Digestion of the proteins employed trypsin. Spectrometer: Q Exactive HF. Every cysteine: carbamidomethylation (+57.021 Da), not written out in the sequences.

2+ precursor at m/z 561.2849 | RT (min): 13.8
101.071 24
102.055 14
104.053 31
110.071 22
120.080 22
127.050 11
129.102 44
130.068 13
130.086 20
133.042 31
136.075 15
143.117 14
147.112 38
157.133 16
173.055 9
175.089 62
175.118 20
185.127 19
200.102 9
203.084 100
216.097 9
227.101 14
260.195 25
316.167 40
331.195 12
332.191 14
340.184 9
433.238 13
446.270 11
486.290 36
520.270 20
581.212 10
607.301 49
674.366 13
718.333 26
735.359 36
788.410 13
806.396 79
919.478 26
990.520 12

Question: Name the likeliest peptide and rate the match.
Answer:
1. MALAQSSTNAK [99%]

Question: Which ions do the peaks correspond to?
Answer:
- imm. Q, 101.071
- imm. M, 104.053
- y1-H2O, 129.102
- y1-NH3, 130.086
- y1, 147.112
- internal-AL-CO, 157.133
- a2, 175.089
- internal-AL, 185.127
- internal-AQ, 200.102
- b2, 203.084
- internal-QS, 216.097
- b3, 316.167
- y3, 332.191
- y4, 433.238
- y5, 520.270
- y6, 607.301
- y7-NH3, 718.333
- y7, 735.359
- y8, 806.396
- y9, 919.478
- y10, 990.520

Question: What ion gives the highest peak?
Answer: That peak, m/z 203.084, is b2: the first 2 residues (MA), charge 1+.

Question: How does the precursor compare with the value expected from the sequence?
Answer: We calculate m/z 561.2846, so the error is +0.5 ppm.